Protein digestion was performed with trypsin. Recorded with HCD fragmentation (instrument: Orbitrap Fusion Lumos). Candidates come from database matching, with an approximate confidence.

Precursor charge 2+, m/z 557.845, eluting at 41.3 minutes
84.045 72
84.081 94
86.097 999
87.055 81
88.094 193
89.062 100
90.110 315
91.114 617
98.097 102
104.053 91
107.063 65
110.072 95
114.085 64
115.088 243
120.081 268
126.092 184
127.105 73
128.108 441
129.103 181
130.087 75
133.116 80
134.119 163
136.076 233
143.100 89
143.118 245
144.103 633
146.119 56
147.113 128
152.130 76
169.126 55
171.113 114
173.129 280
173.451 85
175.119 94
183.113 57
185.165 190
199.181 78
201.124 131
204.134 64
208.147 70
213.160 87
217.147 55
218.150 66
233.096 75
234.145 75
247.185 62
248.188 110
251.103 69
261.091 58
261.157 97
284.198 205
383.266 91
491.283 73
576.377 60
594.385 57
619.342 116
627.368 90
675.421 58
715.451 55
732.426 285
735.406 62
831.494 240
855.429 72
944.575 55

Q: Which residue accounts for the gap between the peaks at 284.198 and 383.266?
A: A gap of 99.068 fits valine (V), residue mass 99.068.

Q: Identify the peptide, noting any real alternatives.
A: GLIVIQSSIGK (almost certain)

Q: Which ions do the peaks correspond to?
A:
m/z 84.045: immonium Q-NH3
m/z 84.081: immonium K-NH3
m/z 86.097: immonium L/I
m/z 129.103: y1-H2O
m/z 130.087: y1-NH3
m/z 143.118: a2
m/z 147.113: y1
m/z 171.113: b2
m/z 204.134: y2
m/z 284.198: b3
m/z 383.266: b4
m/z 491.283: y5
m/z 619.342: y6
m/z 732.426: y7
m/z 831.494: y8
m/z 944.575: y9

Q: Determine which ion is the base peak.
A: mz=86.097; ion=immonium L/I; description=the immonium ion of leucine or isoleucine